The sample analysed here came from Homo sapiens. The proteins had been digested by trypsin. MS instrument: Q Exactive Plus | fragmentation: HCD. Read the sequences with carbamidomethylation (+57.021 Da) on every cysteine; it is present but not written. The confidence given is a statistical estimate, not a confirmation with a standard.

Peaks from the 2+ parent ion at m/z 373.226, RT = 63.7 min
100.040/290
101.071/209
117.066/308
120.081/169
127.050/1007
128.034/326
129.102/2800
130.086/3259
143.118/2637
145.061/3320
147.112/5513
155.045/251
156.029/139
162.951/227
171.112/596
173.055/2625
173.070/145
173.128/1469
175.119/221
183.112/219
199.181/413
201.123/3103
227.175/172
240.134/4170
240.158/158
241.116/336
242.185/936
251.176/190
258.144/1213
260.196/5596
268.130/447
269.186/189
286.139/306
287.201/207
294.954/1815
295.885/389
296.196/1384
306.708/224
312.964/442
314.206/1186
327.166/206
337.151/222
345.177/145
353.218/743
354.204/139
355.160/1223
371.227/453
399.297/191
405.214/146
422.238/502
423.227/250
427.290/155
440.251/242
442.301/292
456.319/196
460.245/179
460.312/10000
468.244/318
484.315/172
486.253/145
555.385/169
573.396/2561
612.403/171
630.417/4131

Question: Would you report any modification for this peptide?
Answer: Yes. The peptide carries the following: deamidation on N1.

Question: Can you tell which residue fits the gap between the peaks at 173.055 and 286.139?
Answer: A residue mass of 113.084, that of leucine or isoleucine (L/I), matches the observed gap of 113.084.

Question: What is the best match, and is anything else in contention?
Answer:
1. N[+0.9840]GLSLLK (confidence 0.99)

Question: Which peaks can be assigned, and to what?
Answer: y1-H2O 129.10 | y1-NH3 130.09 | int. GL-CO 143.12 | a2 145.06 | y1 147.11 | b2-H2O 155.05 | b2-NH3 156.03 | int. GL 171.11 | b2 173.06 | int. LS-CO 173.13 | int. LS-H2O 183.11 | int. LL-CO 199.18 | int. LS 201.12 | int. LL 227.18 | y2-H2O 242.19 | a3 258.14 | y2 260.20 | b3-H2O 268.13 | b3 286.14 | y5++ 287.20 | int. LSL-H2O 296.20 | y6-H2O++ 306.71 | int. LSL 314.21 | b4-H2O 355.16 | int. GLSL 371.23 | int. LSLL 427.29 | y4-H2O 442.30 | y4 460.31 | b5-H2O 468.24 | b5 486.25 | y5-H2O 555.39 | y5 573.40 | y6-H2O 612.40 | y6 630.42